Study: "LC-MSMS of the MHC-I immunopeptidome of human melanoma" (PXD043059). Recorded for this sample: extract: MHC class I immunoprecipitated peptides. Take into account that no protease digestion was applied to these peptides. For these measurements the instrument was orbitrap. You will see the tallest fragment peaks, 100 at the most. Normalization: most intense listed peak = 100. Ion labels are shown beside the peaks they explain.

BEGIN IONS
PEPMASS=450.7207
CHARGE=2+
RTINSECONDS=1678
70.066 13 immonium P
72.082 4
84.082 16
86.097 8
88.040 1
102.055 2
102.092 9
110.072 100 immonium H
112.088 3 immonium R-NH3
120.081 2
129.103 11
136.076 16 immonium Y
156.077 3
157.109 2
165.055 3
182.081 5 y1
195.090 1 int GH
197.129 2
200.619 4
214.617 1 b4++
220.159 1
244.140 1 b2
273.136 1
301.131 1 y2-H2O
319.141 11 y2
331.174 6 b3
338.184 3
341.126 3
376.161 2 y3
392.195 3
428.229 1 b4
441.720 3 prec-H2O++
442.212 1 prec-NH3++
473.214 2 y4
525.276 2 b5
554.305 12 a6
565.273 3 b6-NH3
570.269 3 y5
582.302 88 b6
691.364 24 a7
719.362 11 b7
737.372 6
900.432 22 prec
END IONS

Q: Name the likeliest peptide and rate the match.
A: RSSPPGHY (99%)

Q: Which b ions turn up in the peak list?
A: b2, b3, b4, b5, b6 and b7.

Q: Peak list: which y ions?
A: y1, y2, y3, y4 and y5.

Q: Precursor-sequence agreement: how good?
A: Theoretical m/z = 450.7198, thus error = +2.1 ppm.